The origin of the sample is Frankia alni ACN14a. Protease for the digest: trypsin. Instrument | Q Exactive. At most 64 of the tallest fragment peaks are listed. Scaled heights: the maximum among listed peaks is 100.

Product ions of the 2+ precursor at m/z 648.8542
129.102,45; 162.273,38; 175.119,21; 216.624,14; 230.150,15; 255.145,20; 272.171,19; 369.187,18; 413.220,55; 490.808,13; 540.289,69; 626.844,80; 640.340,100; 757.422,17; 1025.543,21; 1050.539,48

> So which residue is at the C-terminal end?
Arginine, symbol R.

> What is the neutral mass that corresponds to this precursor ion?
In daltons, 1295.694, from (m/z − 1.00728) × 2.

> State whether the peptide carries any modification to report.
No modifications to list.

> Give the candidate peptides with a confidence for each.
TKIEREPGNPR 0.99

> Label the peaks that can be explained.
175.119  y1
272.171  y2
540.289  y5
413.220  y7^2+
230.150  b2
757.422  b6
1025.543  b9
255.145  y2-17
369.187  y3-17
1050.539  y9-17
640.340  precursor-17^2+

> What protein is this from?
Sensory transduction protein RegX3 (phoB, Q0RS32), residues 202 to 212.